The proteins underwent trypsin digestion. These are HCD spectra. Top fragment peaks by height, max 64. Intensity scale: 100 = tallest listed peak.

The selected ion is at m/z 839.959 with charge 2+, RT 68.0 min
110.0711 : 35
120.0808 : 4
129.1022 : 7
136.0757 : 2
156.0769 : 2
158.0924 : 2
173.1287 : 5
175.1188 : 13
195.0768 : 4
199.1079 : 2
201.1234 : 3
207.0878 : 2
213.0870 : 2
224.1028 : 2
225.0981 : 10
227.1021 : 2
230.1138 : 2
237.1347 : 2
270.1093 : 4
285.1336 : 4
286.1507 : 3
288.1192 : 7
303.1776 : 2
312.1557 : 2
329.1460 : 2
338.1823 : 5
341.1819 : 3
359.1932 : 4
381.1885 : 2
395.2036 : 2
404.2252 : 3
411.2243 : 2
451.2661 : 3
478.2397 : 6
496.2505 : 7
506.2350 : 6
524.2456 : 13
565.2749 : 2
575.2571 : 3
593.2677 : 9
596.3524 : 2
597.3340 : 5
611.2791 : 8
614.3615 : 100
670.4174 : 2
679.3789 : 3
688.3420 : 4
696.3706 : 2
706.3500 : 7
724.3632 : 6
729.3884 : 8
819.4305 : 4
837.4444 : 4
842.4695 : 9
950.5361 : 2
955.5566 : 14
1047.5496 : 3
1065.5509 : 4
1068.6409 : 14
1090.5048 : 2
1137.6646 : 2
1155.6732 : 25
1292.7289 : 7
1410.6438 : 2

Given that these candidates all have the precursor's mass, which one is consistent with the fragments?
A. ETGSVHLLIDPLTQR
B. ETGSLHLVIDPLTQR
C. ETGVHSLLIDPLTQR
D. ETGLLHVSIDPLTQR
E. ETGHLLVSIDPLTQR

C (ETGVHSLLIDPLTQR).

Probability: 99%
Fragment ions: y5 at 614.3615, imm H at 110.0711, y10 at 1155.6732, y8 at 955.5566, y9 at 1068.6409, y1 at 175.1188, b5 at 524.2456, int(HS) at 225.0981, b6-H2O at 593.2677, y7 at 842.4695, b6 at 611.2791, y6 at 729.3884, b7-H2O at 706.3500, y11 at 1292.7289, b3 at 288.1192, a5 at 496.2505, b5-H2O at 506.2350, b7 at 724.3632, y5-NH3 at 597.3340, int(SL-CO) at 173.1287, int(HSL) at 338.1823, b8 at 837.4444, b10 at 1065.5509, b3-H2O at 270.1093, b8-H2O at 819.4305, b10-H2O at 1047.5496, int(SL) at 201.1234, int(HSLL) at 451.2661, y3 at 404.2252, y2-NH3 at 286.1507, b2-H2O at 213.0870, int(VH) at 237.1347, int(GVHS) at 381.1885, b9 at 950.5361, int(TGVH) at 395.2036, y1-NH3 at 158.0924, y5-H2O at 596.3524, y10-H2O at 1137.6646, a7 at 696.3706, int(HS-H2O) at 207.0878, y2 at 303.1776, int(TQ) at 230.1138